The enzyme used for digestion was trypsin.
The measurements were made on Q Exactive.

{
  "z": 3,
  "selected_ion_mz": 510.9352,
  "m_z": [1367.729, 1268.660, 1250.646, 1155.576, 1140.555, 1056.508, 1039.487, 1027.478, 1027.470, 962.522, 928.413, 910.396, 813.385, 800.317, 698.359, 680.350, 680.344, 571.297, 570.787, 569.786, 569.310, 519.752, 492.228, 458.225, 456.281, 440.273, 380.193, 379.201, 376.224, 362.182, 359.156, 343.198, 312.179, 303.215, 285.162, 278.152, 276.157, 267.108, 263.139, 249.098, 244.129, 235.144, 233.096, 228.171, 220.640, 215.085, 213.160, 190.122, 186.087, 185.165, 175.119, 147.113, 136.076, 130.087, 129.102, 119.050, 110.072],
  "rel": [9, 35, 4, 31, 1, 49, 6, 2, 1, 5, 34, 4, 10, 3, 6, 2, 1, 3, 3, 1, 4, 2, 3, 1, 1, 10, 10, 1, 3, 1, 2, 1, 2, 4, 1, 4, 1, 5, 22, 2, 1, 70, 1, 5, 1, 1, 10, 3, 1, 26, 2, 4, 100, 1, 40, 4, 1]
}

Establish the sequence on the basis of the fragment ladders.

Precursor: m/z 510.9352; charge: 3+; neutral mass: 1529.784 Da.

From the C-terminus, the y series, with water plus one proton (19.018) as its origin:
y1 147.113: +128.095 = K
y2 303.215: +156.102 = R
y3 440.273: +137.058 = H
y4 569.310: +129.037 = E
y5 698.359: +129.049 = E
y6 813.385: +115.026 = D
y7 928.413: +115.028 = D
y8 1056.508: +128.095 = K
y9 1155.576: +99.068 = V
y10 1268.660: +113.084 = L/I
y11 1367.729: +99.069 = V
Between the last y ion and the whole peptide (MH+): 163.06 = Y

b-ion ladder, read starting at the N-terminus, from a single proton (1.007):
b2 263.139: +262.132 = a gap consistent with V + Y
b3 376.224: +113.085 = L/I

YVIVKDDEEHRK, calculated mass 1529.784 Da, is the peptide that was matched. Note that the steps do not separate L from I.

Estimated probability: 0.99
Fragment assignments: y1 = 147.113, y2 = 303.215, y3 = 440.273, y3(2+) = 220.640, y4 = 569.310, y4(2+) = 285.162, y5 = 698.359, y6 = 813.385, y7 = 928.413, y8 = 1056.508, y9 = 1155.576, y10 = 1268.660, y11 = 1367.729, b2 = 263.139, b3 = 376.224, y1-H2O = 129.102, y1-NH3 = 130.087, y4-H2O(2+) = 276.157, y5-H2O = 680.350, y7-H2O = 910.396, y8-NH3 = 1039.487, y8-H2O(2+) = 519.752, y10-H2O = 1250.646, a2 = 235.144, VI-CO internal = 185.165, VI internal = 213.160, VK internal = 228.171, KD internal = 244.129, EH-H2O internal = 249.098, EH internal = 267.108, VKD internal = 343.198, KDD internal = 359.156, IVKD internal = 456.281, VKDD internal = 458.225, imm. H = 110.072, imm. Y = 136.076